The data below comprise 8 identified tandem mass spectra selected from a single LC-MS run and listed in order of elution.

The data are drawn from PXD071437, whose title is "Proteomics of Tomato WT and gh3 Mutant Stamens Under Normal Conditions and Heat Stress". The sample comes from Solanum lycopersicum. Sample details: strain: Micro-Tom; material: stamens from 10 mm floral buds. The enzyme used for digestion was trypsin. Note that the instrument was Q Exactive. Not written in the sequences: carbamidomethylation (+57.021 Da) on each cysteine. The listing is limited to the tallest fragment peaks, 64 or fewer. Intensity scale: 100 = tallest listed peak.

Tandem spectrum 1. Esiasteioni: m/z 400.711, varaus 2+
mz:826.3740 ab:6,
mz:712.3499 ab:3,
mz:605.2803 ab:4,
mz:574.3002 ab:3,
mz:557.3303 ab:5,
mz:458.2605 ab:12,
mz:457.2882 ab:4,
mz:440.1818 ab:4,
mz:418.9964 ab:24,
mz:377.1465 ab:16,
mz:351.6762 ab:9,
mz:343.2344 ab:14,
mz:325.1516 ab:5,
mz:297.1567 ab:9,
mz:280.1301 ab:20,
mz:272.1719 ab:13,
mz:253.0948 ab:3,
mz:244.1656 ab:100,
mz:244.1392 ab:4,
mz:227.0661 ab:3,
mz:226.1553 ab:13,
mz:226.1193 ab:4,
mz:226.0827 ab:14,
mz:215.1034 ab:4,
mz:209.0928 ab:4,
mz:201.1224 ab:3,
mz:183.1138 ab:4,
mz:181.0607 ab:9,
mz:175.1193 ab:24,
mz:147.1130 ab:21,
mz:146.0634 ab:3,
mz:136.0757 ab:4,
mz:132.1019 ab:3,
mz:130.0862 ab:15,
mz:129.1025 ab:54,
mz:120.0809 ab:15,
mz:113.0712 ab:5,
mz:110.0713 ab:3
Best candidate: ENVDVPK, near certain, 99%
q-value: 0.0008
Stretches of unproven order: E1-N2
Fragment assignments: 244.17 -> y(2), 129.10 -> y(1)-H2O, 147.11 -> y(1), 130.09 -> y(1)-NH3, 226.08 -> b(2)-H2O, 343.23 -> y(3), 226.16 -> y(2)-H2O, 458.26 -> y(4), 325.15 -> b(3)-H2O, 557.33 -> y(5), 440.18 -> b(4)-H2O, 215.10 -> VD internal, 227.07 -> b(2)-NH3

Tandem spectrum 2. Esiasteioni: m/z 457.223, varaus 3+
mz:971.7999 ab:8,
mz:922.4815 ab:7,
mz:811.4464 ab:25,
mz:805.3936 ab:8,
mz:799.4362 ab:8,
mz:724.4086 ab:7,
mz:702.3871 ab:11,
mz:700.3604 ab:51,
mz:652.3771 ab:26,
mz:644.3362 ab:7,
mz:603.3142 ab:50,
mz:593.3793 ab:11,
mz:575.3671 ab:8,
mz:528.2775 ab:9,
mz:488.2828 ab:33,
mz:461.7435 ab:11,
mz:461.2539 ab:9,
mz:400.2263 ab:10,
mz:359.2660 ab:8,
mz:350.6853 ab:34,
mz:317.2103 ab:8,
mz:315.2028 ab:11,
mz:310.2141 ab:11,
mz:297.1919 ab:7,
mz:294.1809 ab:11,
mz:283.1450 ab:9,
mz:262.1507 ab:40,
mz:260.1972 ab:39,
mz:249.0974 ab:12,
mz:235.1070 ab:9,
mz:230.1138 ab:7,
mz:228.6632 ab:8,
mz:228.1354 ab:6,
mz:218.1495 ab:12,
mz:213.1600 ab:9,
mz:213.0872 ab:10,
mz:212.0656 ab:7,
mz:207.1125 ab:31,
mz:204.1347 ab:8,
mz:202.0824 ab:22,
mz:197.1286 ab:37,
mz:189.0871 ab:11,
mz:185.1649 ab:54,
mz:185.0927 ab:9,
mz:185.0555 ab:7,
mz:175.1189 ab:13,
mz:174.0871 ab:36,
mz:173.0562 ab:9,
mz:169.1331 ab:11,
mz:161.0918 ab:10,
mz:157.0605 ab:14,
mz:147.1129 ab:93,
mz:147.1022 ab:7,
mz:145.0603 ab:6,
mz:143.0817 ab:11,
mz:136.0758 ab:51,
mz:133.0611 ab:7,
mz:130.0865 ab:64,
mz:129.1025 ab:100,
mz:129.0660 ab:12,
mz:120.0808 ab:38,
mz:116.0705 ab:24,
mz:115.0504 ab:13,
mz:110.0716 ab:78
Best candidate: NSNDQSMHPVLK, near certain, 99%
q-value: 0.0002
Stretches of unproven order: N1-S2, N3-Q5, S6-M7
Fragment assignments: 129.10 -> y(1)-H2O, 147.11 -> y(1), 110.07 -> imm(H), 130.09 -> y(1)-NH3, 260.20 -> y(2), 174.09 -> a(2), 811.45 -> y(7), 202.08 -> b(2), 593.38 -> y(5), 461.74 -> y(8)-NH3++, 461.25 -> y(8)-H2O++, 228.66 -> y(4)++, 359.27 -> y(3), 922.48 -> y(8)-NH3, 185.06 -> b(2)-NH3, 297.19 -> y(5)++
Probably co-isolated: IVPDGVNAK, 2+, precursor 456.76. Ions: 213.16 -> b(2), 218.15 -> y(2), 310.21 -> b(3), 488.28 -> y(5), 603.31 -> y(6), 700.36 -> y(7), 799.44 -> y(8)

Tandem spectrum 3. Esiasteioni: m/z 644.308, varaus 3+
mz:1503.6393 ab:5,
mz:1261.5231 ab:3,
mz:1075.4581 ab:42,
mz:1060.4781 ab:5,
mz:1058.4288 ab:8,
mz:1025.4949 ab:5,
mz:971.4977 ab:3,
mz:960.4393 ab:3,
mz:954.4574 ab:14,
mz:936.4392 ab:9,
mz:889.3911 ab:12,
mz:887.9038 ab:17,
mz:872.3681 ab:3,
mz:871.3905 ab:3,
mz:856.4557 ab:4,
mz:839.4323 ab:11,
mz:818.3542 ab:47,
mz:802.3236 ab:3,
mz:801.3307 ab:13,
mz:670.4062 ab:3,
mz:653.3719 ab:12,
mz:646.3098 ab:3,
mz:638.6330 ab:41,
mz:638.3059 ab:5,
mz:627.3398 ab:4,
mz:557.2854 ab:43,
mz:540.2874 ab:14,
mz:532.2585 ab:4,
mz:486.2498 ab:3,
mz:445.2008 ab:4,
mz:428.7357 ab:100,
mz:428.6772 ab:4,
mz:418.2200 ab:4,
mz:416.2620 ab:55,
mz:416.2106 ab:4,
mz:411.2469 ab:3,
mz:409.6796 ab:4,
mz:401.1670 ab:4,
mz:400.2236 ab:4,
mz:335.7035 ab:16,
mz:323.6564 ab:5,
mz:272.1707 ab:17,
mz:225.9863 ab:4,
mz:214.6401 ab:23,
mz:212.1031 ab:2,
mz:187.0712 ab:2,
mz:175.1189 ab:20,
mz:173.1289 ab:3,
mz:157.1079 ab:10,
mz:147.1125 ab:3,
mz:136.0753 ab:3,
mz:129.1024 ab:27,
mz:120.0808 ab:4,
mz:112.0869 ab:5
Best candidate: RGGFNNGDAADGEIERPR, near certain, 99%
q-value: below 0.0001
Stretches of unproven order: G2-F4, G7-D8, I14-E15
Fragment assignments: 428.74 -> y(7)++, 818.35 -> b(8), 557.29 -> y(10)++, 1075.46 -> b(11), 638.63 -> precursor-NH3+++, 214.64 -> y(3)++, 175.12 -> y(1), 887.90 -> y(17)++, 272.17 -> y(2), 335.70 -> y(5)++, 954.46 -> y(8)-NH3, 540.29 -> y(4)-NH3, 801.33 -> b(8)-NH3, 653.37 -> y(5)-NH3, 889.39 -> b(9), 839.43 -> y(7)-NH3, 157.11 -> y(1)-H2O, 1058.43 -> b(11)-NH3, 638.31 -> precursor-H2O+++, 323.66 -> b(6)++, 1025.49 -> y(9)-NH3, 1503.64 -> b(15), 112.09 -> imm(R-NH3), 532.26 -> b(5), 120.08 -> imm(F), 856.46 -> y(7), 400.22 -> y(6)++, 418.22 -> b(4), 445.20 -> b(9)++, 401.17 -> b(8)-NH3++, 409.68 -> b(8)++, 1261.52 -> b(13), 411.25 -> y(3)-NH3, 960.44 -> b(10), 872.37 -> b(9)-NH3, 971.50 -> y(8), 871.39 -> b(9)-H2O, 670.41 -> y(5), 646.31 -> b(6), 486.25 -> y(8)++, 187.07 -> DA internal

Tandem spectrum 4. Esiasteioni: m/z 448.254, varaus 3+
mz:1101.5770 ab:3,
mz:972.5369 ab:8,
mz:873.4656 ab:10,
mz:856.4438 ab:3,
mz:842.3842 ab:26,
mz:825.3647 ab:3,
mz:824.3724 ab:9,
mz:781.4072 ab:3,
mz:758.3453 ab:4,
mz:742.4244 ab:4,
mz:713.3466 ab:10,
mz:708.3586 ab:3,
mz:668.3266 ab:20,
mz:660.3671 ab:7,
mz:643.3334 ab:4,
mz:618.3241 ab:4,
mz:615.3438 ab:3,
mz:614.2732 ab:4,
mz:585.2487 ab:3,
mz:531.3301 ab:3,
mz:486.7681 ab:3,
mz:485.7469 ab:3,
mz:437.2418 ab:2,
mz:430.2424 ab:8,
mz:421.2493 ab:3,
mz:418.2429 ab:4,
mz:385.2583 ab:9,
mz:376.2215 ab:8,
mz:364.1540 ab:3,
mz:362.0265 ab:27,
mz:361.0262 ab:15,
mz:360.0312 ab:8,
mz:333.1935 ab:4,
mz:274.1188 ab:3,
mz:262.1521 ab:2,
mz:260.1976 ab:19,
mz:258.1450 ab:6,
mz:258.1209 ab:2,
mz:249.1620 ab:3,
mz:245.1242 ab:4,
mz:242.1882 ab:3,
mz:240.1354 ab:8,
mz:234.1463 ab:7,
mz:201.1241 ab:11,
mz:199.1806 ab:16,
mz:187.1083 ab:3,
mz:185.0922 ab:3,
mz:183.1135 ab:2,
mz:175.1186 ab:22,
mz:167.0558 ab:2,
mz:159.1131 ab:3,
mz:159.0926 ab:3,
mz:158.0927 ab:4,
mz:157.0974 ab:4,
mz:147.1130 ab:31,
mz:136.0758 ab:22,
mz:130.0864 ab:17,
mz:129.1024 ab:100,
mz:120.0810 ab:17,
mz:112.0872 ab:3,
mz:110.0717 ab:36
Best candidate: LKEVMNRPDLK, near certain, 99%
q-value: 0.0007
Stretches of unproven order: N6-D9
Fragment assignments: 129.10 -> y(1)-H2O, 147.11 -> y(1), 260.20 -> y(2), 130.09 -> y(1)-NH3, 873.47 -> y(7), 972.54 -> y(8), 742.42 -> y(6), 1101.58 -> y(9), 856.44 -> y(7)-NH3, 242.19 -> b(2), 112.09 -> imm(R-NH3), 615.34 -> y(10)++, 486.77 -> y(8)++, 437.24 -> y(7)++

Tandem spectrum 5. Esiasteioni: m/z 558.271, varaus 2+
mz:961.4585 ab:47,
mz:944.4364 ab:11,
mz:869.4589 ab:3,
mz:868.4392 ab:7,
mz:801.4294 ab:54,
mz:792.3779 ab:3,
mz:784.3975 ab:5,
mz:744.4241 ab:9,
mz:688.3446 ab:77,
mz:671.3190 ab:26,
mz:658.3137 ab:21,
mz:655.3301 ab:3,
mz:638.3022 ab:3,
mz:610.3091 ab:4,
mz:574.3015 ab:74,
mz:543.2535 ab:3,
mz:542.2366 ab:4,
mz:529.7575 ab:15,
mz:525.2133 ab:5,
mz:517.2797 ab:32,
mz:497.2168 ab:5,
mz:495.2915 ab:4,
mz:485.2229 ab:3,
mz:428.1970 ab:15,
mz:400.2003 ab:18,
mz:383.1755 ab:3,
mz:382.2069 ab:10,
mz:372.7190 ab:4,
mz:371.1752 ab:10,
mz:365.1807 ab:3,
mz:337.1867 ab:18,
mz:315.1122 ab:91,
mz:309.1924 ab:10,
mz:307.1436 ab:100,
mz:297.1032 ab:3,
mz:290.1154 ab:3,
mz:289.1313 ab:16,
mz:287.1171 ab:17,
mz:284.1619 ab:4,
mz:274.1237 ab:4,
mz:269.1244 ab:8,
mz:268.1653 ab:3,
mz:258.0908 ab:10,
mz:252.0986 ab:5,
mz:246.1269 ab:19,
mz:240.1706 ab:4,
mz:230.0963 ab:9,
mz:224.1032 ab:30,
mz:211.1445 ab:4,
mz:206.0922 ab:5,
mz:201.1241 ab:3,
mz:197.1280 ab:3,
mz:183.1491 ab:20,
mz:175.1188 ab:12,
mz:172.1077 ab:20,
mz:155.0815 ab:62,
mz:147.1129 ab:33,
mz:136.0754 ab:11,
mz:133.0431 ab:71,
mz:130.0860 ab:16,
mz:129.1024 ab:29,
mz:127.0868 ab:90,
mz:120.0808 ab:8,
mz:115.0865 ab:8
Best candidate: GPCLNGPICK, near certain, 99%
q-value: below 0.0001
Stretches of unproven order: P7-I8
Fragment assignments: 307.14 -> y(2), 315.11 -> b(3), 127.09 -> a(2), 688.34 -> y(6), 574.30 -> y(5), 133.04 -> imm(C(cam)), 155.08 -> b(2), 801.43 -> y(7), 961.46 -> y(8), 147.11 -> y(1), 517.28 -> y(4), 129.10 -> y(1)-H2O, 671.32 -> y(6)-NH3, 183.15 -> PI-CO internal, 246.13 -> CL-CO internal, 400.20 -> a(4), 287.12 -> a(3), 130.09 -> y(1)-NH3, 289.13 -> y(2)-H2O, 428.20 -> b(4), 529.76 -> y(9)++, 944.44 -> y(8)-NH3, 371.18 -> PCL internal, 258.09 -> PC internal, 382.21 -> LNGP internal, 230.10 -> PC-CO internal, 269.12 -> NGP internal, 525.21 -> b(5)-NH3, 784.40 -> y(7)-NH3, 211.14 -> PI internal, 542.24 -> b(5), 274.12 -> CL internal, 297.10 -> b(3)-H2O, 290.12 -> y(2)-NH3, 268.17 -> GPI internal, 792.38 -> b(8)-NH3

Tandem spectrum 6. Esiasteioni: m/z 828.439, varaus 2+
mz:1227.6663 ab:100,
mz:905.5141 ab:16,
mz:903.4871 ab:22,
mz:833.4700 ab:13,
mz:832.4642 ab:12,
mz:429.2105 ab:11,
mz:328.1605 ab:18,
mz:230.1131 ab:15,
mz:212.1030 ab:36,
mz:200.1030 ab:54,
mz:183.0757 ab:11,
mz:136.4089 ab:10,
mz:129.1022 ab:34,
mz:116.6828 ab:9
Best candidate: AQQTPNLAQAQATVSK, very likely, 90%
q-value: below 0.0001
Stretches of unproven order: A1-Q2, P5-L7, A8-K16
Fragment assignments: 1227.67 -> y(12), 200.10 -> b(2), 212.10 -> PN internal, 129.10 -> y(1)-H2O, 903.49 -> y(9), 328.16 -> b(3), 230.11 -> QT internal, 429.21 -> b(4), 183.08 -> b(2)-NH3

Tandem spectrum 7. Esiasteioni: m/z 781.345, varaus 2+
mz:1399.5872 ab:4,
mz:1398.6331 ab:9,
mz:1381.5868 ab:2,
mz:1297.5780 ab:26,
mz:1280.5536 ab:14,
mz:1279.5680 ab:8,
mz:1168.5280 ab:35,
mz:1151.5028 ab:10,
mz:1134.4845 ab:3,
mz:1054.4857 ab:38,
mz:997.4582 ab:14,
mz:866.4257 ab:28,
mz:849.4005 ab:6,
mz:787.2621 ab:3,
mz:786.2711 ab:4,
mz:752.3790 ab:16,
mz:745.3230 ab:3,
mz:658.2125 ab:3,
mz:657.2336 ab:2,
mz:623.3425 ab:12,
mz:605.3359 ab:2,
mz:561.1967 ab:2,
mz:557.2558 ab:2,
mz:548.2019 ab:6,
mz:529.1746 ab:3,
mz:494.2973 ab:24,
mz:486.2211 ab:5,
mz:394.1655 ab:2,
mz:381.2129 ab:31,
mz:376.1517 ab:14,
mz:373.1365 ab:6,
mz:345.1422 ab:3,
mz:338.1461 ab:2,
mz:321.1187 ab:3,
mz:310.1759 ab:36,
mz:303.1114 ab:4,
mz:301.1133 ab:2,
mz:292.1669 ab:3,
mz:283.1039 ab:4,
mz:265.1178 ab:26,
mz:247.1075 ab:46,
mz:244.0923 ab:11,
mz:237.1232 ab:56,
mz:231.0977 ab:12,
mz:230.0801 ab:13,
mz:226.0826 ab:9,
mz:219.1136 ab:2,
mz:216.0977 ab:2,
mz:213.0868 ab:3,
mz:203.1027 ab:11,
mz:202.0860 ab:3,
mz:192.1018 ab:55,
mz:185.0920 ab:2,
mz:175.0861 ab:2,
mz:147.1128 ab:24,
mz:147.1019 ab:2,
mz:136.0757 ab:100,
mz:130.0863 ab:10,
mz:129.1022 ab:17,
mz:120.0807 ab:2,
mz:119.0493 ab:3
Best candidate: YTENGMNEELAYK, near certain, 99%
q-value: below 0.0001
Stretches of unproven order: none
Fragment assignments: 136.08 -> imm(Y), 237.12 -> a(2), 247.11 -> b(2)-H2O, 1054.49 -> y(9), 310.18 -> y(2), 1168.53 -> y(10), 381.21 -> y(3), 866.43 -> y(7), 265.12 -> b(2), 1297.58 -> y(11), 494.30 -> y(4), 147.11 -> y(1), 129.10 -> y(1)-H2O, 752.38 -> y(6), 376.15 -> b(3)-H2O, 1280.55 -> y(11)-NH3, 997.46 -> y(8), 231.10 -> TE internal, 623.34 -> y(5), 203.10 -> TE-CO internal, 244.09 -> EN internal, 130.09 -> y(1)-NH3, 1151.50 -> y(10)-NH3, 226.08 -> EN-H2O internal, 1398.63 -> y(12), 1279.57 -> y(11)-H2O, 373.14 -> NEE internal, 548.20 -> b(5)-NH3, 849.40 -> y(7)-NH3, 486.22 -> NEEL internal, 283.10 -> ENG-H2O internal, 303.11 -> NGM internal, 213.09 -> TE-H2O internal, 345.14 -> TEN internal, 292.17 -> y(2)-H2O, 216.10 -> EN-CO internal, 1381.59 -> y(12)-NH3, 605.34 -> y(5)-H2O, 301.11 -> ENG internal, 394.17 -> b(3)

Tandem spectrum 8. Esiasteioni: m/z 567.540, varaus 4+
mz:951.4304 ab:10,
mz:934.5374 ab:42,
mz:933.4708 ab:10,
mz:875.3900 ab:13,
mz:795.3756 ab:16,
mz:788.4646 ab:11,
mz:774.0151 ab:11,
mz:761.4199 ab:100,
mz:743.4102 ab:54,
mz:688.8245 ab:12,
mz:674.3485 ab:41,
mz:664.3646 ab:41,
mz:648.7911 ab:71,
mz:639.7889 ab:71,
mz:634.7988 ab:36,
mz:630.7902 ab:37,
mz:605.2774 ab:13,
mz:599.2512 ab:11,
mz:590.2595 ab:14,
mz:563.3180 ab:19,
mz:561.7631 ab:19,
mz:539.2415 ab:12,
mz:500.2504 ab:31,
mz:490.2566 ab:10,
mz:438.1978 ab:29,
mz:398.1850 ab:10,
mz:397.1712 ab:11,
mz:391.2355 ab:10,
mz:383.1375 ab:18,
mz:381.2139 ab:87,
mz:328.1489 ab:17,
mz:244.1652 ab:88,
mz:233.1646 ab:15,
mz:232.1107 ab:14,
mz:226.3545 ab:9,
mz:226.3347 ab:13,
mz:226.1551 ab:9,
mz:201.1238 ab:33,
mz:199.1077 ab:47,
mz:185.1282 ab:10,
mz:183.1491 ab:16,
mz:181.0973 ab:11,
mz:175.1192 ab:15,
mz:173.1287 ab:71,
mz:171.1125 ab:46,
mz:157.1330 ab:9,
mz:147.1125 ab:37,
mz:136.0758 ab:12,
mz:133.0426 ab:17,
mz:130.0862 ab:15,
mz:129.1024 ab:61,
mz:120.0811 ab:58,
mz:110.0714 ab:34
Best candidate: SGDGNHKVPTESSPLPTATFPK, very likely, 90%
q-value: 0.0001
Stretches of unproven order: S1-V8, P9-E11, P14-L15, A18-T19
Fragment assignments: 761.42 -> y(7), 244.17 -> y(2), 381.21 -> y(7)++, 648.79 -> b(13)++, 639.79 -> b(13)-H2O++, 129.10 -> y(1)-H2O, 120.08 -> imm(F), 743.41 -> y(7)-H2O, 199.11 -> PT internal, 171.11 -> PT-CO internal, 664.36 -> y(6), 147.11 -> y(1), 110.07 -> imm(H), 438.20 -> b(9)-NH3++, 563.32 -> y(5), 561.76 -> b(11)++, 328.15 -> PTE internal, 795.38 -> b(8), 130.09 -> y(1)-NH3, 605.28 -> b(12)++, 875.39 -> b(9)-NH3, 181.10 -> PT-H2O internal, 398.19 -> b(8)++, 391.24 -> y(3), 226.16 -> y(2)-H2O